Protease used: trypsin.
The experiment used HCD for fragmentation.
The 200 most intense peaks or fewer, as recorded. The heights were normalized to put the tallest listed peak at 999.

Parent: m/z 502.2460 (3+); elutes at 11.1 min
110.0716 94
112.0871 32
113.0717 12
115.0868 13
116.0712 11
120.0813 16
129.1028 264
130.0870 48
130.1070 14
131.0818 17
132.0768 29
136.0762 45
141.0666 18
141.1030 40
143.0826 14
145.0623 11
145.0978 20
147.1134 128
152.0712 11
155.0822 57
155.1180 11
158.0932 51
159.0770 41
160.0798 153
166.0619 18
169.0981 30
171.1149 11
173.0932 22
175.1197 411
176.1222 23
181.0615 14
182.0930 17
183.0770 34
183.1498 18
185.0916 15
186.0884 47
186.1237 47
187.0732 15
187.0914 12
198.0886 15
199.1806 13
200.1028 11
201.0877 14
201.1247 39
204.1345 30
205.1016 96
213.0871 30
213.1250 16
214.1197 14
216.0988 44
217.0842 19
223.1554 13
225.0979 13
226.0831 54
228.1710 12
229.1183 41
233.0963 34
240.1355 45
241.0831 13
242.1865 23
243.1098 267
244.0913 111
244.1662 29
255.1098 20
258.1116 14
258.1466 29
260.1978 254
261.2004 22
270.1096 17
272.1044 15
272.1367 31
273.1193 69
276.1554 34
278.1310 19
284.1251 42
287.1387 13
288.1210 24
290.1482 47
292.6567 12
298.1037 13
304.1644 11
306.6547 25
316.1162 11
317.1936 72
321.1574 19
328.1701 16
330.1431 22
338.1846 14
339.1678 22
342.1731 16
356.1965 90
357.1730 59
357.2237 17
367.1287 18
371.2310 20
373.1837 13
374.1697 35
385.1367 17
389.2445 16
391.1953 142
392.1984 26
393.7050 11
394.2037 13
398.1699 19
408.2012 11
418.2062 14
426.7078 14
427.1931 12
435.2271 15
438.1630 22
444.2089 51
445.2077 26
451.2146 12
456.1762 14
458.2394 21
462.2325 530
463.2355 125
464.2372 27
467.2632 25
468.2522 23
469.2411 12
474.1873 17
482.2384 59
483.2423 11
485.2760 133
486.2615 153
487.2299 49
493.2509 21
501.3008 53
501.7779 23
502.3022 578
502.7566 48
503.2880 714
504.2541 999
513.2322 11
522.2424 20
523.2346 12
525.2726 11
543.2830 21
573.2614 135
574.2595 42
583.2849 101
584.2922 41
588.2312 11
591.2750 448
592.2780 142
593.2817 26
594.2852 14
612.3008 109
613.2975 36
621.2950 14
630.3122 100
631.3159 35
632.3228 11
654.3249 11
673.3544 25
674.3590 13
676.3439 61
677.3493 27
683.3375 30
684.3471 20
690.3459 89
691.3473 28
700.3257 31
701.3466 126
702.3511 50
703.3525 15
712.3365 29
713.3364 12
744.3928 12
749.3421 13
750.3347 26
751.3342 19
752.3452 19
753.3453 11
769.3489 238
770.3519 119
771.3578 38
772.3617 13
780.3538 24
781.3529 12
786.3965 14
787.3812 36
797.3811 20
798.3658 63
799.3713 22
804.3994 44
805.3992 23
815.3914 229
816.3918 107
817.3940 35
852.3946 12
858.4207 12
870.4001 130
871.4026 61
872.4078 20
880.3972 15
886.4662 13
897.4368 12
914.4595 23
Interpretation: KVEEGSANVEATDR
Probability: 0.98
Close rivals: none close
Molecular formula: C60H101N19O26 | Mass error: -0.2 ppm | Explained intensity: 35% | Bond coverage: 11 of 13
Peak identities: 175.12 [y1] | 290.15 [y2] | 391.20 [y3] | 462.23 [y4] | 591.28 [y5] | 690.35 [y6] | 228.17 [b2] | 486.26 [b4] | 543.28 [b5] | 630.31 [b6] | 701.35 [b7] | 815.39 [b8] | 408.20 [b8^2+] | 914.46 [b9] | 158.09 [y1-17] | 272.14 [y2-18] | 273.12 [y2-17] | 373.18 [y3-18] | 374.17 [y3-17] | 573.26 [y5-18] | 287.14 [y5-18^2+] | 468.25 [b4-18] | 525.27 [b5-18] | 612.30 [b6-18] | 306.65 [b6-18^2+] | 683.34 [b7-18] | 342.17 [b7-18^2+] | 797.38 [b8-18] | 798.37 [b8-17] | 897.44 [b9-17] | 673.35 [a7] | 886.47 [a9] | 198.09 [int(GSA-18)] | 216.10 [int(GSA)] | 270.11 [int(ATD-18)] | 288.12 [int(ATD)] | 298.10 [int(EEG-18)] | 316.12 [int(EEG)] | 330.14 [int(GSAN)] | 112.09 [immonium R-17] | 176.12 [y1 isotope] | 392.20 [y3 isotope] | 463.24 [y4 isotope] | 464.24 [y4 2nd isotope] | 574.26 [y5-18 isotope] | 592.28 [y5 isotope] | 593.28 [y5 2nd isotope] | 594.29 [y5 3rd isotope] | 631.32 [b6 isotope] | 632.32 [b6 2nd isotope] | 674.36 [a7 isotope] | 684.35 [b7-18 isotope] | 691.35 [y6 isotope] | 702.35 [b7 isotope] | 703.35 [b7 2nd isotope] | 799.37 [b8-17 isotope] | 816.39 [b8 isotope] | 817.39 [b8 2nd isotope]